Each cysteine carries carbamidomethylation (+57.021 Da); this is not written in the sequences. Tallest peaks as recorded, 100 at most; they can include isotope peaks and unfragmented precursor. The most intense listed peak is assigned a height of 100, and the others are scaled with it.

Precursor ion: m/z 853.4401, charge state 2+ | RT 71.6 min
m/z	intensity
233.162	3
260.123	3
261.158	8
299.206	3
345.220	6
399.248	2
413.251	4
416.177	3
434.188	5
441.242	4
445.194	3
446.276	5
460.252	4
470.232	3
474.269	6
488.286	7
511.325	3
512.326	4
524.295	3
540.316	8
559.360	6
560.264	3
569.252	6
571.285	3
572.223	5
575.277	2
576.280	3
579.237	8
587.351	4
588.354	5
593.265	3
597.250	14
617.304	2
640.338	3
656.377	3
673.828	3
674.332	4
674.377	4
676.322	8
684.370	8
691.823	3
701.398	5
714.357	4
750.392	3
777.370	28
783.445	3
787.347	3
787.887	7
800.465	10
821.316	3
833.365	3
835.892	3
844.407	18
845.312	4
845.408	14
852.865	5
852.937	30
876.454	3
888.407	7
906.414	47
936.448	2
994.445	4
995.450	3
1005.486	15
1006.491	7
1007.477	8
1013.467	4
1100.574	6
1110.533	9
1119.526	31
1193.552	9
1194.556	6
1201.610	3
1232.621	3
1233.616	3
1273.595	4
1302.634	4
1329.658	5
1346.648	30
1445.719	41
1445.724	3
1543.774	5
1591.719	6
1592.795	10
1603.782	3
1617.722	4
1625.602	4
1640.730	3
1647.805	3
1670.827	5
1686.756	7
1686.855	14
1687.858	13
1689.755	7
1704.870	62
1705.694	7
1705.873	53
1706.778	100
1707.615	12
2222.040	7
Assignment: LFVGGLNVETTDDGLR
Confidence: firm
Next best: none close
PTMs: none; Formula: C74H120N20O26; Precursor mass error: -1.5 ppm; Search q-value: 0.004; Observed mass: 1704.866 Da
Ions assigned: 233.162 a(2), 261.158 b(2), 345.220 y(3), 445.194 y(8)-NH3++, 446.276 a(5), 460.252 y(4), 474.269 b(5), 559.360 a(6), 560.264 y(10)++, 575.277 y(5), 587.351 b(6), 673.828 y(13)++, 674.332 y(13)++ iso1, 676.322 y(6), 684.370 b(7)-NH3, 701.398 b(7), 714.357 y(14)-H2O++, 777.370 y(7), 783.445 b(8)-NH3, 787.887 y(15)-H2O++, 800.465 b(8), 888.407 y(8)-H2O, 906.414 y(8), 1005.486 y(9), 1006.491 y(9) iso1, 1119.526 y(10), 1232.621 y(11), 1233.616 y(11) iso1, 1346.648 y(13), 1445.724 y(14), 1592.795 y(15), 1705.873 precursor

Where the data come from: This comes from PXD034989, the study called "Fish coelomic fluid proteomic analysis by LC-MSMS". The digest was prepared with trypsin. Data were collected on timsTOF Pro.